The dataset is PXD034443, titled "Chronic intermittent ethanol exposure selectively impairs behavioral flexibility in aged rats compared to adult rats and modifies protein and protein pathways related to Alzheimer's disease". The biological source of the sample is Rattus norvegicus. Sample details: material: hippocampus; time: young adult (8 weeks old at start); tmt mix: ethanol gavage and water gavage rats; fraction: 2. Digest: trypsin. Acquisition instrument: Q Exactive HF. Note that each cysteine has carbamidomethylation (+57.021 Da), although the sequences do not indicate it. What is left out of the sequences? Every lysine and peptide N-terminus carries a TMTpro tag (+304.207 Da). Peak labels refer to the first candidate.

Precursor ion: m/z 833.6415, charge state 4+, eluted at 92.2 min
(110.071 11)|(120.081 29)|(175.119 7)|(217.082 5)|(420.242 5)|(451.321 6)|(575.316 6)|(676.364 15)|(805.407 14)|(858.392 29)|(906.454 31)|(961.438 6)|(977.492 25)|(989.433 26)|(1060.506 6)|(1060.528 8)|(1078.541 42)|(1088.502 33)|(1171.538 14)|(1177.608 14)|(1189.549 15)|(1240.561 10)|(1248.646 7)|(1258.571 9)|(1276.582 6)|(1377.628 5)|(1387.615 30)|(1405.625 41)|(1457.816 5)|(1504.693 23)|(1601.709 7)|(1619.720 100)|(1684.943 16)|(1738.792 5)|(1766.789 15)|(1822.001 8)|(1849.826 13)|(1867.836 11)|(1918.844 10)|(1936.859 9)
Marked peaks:
175.119: y1+ +R
575.316: y5+
676.364: y6+ +T
805.407: y7+ +E
906.454: y8+ +T
977.492: y9+ +A
1078.541: y10+ +T
1177.608: y11+ +V
1248.646: y12+ +A
420.242: b1+ +D
858.392: b5+
989.433: b6+ +M
1088.502: b7+ +V
1189.549: b8+ +T
1276.582: b9+ +S
1405.625: b10+ +E
1504.693: b11+ +V
1619.720: b12+ +D
1766.789: b13+ +F
1867.836: b14+ +T
1060.528: y10-H2O+
1171.538: b8-H2O+
1258.571: b9-H2O+
1387.615: b10-H2O+
1601.709: b12-H2O+
1849.826: b14-H2O+
1936.859: b15-H2O+
961.438: a6+
1060.506: a7+
1377.628: a10+
1738.792: a13+
217.082: int. SE
110.071: immonium H
120.081: immonium F
Candidates, best first:
1) DAHDDMVTSEVDFTSEAVTATETSEALR | 99%
Mods: only the fixed ones
Molecular formula: C132[13C]7H220N34[15N]2O56S
Precursor error: -0.0 ppm
Intensity explained: 92%
Bond coverage: 20 of 27
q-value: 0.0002
From protein: A-kinase anchor protein 12 (Akap12, Q5QD51)
Taxon: Rattus norvegicus
Measured neutral mass: 3330.537 Da